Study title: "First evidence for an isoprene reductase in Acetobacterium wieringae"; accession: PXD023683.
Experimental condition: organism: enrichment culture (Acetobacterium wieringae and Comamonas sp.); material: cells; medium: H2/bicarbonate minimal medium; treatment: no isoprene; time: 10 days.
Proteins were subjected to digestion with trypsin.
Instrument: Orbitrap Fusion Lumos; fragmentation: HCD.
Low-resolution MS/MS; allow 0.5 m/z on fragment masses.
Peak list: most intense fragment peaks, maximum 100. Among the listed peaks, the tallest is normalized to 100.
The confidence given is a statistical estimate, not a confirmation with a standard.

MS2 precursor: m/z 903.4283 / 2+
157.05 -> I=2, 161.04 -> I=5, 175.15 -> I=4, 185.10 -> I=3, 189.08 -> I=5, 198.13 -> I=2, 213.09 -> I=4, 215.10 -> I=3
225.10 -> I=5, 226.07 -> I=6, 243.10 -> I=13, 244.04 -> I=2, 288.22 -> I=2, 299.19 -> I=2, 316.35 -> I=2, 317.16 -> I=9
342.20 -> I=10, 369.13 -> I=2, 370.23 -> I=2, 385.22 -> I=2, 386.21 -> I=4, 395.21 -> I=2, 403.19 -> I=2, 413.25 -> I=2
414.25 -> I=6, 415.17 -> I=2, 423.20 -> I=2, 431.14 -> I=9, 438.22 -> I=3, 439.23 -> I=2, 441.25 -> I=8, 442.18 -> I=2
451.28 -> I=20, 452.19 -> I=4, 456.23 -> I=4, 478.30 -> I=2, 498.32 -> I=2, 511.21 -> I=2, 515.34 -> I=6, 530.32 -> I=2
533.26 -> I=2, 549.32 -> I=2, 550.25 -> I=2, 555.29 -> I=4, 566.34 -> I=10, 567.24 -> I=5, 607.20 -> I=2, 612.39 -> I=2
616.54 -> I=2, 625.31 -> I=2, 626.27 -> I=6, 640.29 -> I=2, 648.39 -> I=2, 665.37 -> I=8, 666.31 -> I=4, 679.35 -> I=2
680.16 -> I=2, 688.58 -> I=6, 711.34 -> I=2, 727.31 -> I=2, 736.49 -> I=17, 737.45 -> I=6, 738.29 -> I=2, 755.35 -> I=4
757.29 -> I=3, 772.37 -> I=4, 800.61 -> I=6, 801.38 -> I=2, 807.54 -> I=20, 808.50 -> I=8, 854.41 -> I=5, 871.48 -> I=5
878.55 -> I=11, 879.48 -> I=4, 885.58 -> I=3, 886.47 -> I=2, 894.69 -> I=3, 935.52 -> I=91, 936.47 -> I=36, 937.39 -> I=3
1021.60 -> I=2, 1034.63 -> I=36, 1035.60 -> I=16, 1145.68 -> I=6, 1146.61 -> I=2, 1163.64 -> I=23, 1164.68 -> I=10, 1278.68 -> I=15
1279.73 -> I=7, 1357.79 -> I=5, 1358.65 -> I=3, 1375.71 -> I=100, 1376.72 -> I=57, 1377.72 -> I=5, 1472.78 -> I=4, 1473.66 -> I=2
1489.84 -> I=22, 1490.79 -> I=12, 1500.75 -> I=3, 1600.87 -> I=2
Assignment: GMQNPDEVGAAAVDYLR
How sure: 0.99
PTMs: none | Formula: C76H120N22O27S | Precursor mass error: +0.4 ppm | Explained intensity: 80% | Bonds covered: 15 of 16 | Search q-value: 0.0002 | Measured neutral mass: 1804.842 Da
Fragment assignments: 175.15 is y1 | 288.22 is y2 | 451.28 is y3 | 566.34 is y4 | 665.37 is y5 | 736.49 is y6 | 807.54 is y7 | 878.55 is y8 | 935.52 is y9 | 1034.63 is y10 | 1163.64 is y11 | 1278.68 is y12 | 1375.71 is y13 | 688.58 is y13^2 | 1489.84 is y14 | 189.08 is b2 | 317.16 is b3 | 431.14 is b4 | 772.37 is b7 | 871.48 is b8 | 549.32 is y4-NH3 | 648.39 is y5-NH3 | 1145.68 is y11-H2O | 1357.79 is y13-H2O | 1472.78 is y14-NH3 | 1600.87 is y15-NH3 | 299.19 is b3-H2O | 413.25 is b4-H2O | 414.25 is b4-NH3 | 511.21 is b5-NH3 | 625.31 is b6-H2O | 626.27 is b6-NH3 | 755.35 is b7-NH3 | 854.41 is b8-NH3 | 1500.75 is b15-H2O | 161.04 is a2 | 415.17 is b4-NH3+i | 452.19 is y3+i | 567.24 is y4+i | 666.31 is y5+i | 737.45 is y6+i | 808.50 is y7+i | 879.48 is y8+i | 936.47 is y9+i | 1035.60 is y10+i | 1164.68 is y11+i | 1279.73 is y12+i | 1376.72 is y13+i | 1473.66 is y14-NH3+i | 1490.79 is y14+i